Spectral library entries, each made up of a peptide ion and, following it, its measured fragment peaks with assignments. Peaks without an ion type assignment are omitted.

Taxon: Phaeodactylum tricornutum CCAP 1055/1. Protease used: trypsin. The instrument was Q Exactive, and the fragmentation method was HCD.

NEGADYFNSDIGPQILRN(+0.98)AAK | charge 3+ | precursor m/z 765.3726
102.05 <23> (immonium E)
120.08 <23> (immonium F)
129.10 <13> (y1-H2O)
130.08 <10> (y1-NH3)
136.07 <46> (immonium Y)
147.11 <26> (y1)
202.08 <17> (NS internal)
216.10 <69> (a2)
218.15 <22> (y2)
226.08 <37> (b2-H2O)
227.06 <15> (b2-NH3)
244.09 <100> (b2)
251.10 <17> (DY-CO internal)
262.12 <13> (FN internal)
279.10 <15> (DY internal)
283.14 <17> (GPQ internal)
284.08 <18> (b3-NH3)
289.19 <38> (y3)
301.11 <45> (b3)
311.14 <9> (YF internal)
317.11 <15> (NSD internal)
350.13 <8> (ADY internal)
355.12 <17> (b4-NH3)
372.15 <8> (b4)
385.22 <8> (LRN(+0.98) internal)
404.21 <17> (y4)
464.17 <15> (FNSD internal)
506.29 <13> (y9^2)
534.81 <25> (y10^2)
560.31 <18> (y5)
673.39 <14> (y6)
692.37 <6> (y13^2)
723.41 <8> (PQILRN(+0.98) internal)
749.39 <13> (y14^2)
786.47 <11> (y7)
1011.59 <37> (y9)
1068.61 <85> (y10)
1181.69 <21> (y11)
Est. probability: 95%

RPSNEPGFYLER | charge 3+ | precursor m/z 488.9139
102.05 <24> (immonium E)
112.09 <5> (immonium R-NH3)
120.08 <100> (immonium F)
127.09 <6> (PG-CO internal)
136.08 <53> (immonium Y)
155.08 <11> (PG internal)
158.09 <4> (y1-NH3)
175.12 <55> (y1)
215.14 <10> (LE-CO internal)
243.13 <9> (LE internal)
254.16 <17> (b2)
283.14 <11> (FY-CO internal)
287.14 <10> (y2-NH3)
292.64 <6> (b5^2)
299.14 <7> (PSN internal)
302.15 <9> (PGF internal)
304.16 <21> (y2)
311.14 <7> (FY internal)
341.19 <7> (b3)
360.68 <4> (b7-H2O^2)
368.16 <8> (GFY internal)
400.22 <11> (y3-NH3)
417.25 <57> (y3)
427.24 <14> (a4)
438.21 <7> (b4-NH3)
441.23 <8> (y7^2)
455.24 <53> (b4)
556.28 <68> (a5)
563.28 <9> (y4-NH3)
580.31 <83> (y4)
584.28 <85> (b5)
710.36 <19> (y5-NH3)
720.34 <10> (b7-H2O)
721.33 <7> (b7-NH3)
727.38 <30> (y5)
738.35 <60> (b7)
767.37 <6> (y6-NH3)
784.40 <71> (y6)
857.43 <16> (a8)
867.41 <5> (b8-H2O)
881.45 <29> (y7)
885.41 <12> (b8)
Est. probability: 99%